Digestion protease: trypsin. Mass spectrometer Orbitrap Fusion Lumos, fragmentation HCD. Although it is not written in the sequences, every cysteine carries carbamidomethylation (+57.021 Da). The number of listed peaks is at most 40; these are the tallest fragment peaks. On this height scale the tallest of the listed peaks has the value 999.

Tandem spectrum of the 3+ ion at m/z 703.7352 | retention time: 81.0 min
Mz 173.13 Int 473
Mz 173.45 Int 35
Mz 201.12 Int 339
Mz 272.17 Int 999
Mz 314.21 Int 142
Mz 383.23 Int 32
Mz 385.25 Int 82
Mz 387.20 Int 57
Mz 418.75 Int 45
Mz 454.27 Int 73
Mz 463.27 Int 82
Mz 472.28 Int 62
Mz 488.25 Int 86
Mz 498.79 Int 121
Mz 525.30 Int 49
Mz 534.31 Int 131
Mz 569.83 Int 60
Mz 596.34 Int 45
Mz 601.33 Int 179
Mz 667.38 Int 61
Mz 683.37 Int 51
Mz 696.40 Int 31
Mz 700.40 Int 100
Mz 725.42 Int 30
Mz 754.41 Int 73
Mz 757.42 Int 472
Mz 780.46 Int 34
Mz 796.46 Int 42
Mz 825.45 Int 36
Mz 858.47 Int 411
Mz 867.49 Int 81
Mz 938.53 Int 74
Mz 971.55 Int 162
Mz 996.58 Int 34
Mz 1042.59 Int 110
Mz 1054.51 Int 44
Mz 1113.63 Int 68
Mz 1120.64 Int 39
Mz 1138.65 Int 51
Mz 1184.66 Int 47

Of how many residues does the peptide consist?
22 residues long.

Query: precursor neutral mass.
2108.184 Da [(m/z − 1.00728) × 3].

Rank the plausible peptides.
TVLASPLTAAAAAITGVITDPR
P(correct): 0.99

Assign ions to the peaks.
272.17 y(2), 387.20 y(3), 488.25 y(4), 601.33 y(5), 700.40 y(6), 757.42 y(7), 858.47 y(8), 971.55 y(9), 1042.59 y(10), 1113.63 y(11), 1184.66 y(12), 201.12 b(2), 314.21 b(3), 385.25 b(4), 472.28 b(5), 996.58 b(11), 1138.65 b(13), 683.37 y(6)-NH3, 454.27 b(5)-H2O, 1120.64 b(13)-H2O, 173.13 a(2), 383.23 internal PLTA, 525.30 internal PLTAAA

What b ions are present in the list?
b2, b3, b4, b5, b11 and b13.

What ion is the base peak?
m/z 272.17, ion y(2), the last 2 residues (PR), charge 1+.

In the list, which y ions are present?
y2, y3, y4, y5, y6, y7, y8, y9, y10, y11 and y12.